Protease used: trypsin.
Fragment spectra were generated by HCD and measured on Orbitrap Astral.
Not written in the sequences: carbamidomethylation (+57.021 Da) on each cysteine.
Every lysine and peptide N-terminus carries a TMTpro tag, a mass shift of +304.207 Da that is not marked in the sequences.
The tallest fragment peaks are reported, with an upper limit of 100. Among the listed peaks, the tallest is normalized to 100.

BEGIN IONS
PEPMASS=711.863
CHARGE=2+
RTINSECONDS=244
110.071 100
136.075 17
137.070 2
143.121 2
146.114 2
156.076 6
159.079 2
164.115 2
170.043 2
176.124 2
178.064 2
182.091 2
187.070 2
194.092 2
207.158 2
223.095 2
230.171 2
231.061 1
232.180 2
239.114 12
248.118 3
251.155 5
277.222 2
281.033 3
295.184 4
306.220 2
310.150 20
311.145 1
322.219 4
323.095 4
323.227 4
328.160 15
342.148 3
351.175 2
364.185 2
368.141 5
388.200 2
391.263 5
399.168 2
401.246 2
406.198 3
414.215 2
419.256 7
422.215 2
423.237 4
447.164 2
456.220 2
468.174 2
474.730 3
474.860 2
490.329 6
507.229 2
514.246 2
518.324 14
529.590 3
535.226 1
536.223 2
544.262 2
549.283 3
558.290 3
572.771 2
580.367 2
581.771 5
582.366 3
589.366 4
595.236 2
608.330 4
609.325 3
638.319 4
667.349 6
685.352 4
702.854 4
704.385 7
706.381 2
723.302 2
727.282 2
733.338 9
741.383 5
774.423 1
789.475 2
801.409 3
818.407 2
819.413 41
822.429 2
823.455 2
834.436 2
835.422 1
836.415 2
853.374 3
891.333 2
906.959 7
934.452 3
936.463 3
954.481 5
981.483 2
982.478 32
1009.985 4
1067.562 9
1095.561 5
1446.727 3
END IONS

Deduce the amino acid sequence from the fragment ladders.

Taking the precursor at m/z 711.863 with its charge of 2+, we get a neutral mass of 1421.711 Da.

Beginning at a proton (1.007), read the b ions from the N-terminus:
b1 419.256: +418.249 = N with the terminal +304.21
b2 518.324: +99.068 = V
b3 589.366: +71.042 = A
b4 704.385: +115.019 = D
b5 819.413: +115.028 = D
b6 982.478: +163.065 = Y
b7 1095.561: +113.083 = L/I
Difference between MH+ less water and the last b ion: 309.15 = a stretch that the mass alone does not identify

These steps get as far as NVADDYL[309.15], leaving the gaps open. L = Leu or Ile.

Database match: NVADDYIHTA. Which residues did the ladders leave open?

The gap of 309.15 is HTA, calculated 309.144.
The whole peptide comes to 1421.711 Da, against 1421.711 measured.

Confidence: secure
Identified fragments:
110.071  H immonium
136.075  Y immonium
187.070  AD internal
231.061  DD internal
239.114  HT internal
310.150  y3-H2O
328.160  y3
391.263  a1
414.215  YIH internal
419.256  b1
423.237  y4-H2O
490.329  a2
518.324  b2
589.366  b3
702.854  p-H2O 2+
704.385  b4
801.409  b5-H2O
819.413  b5
954.481  a6
982.478  b6
1067.562  a7
1095.561  b7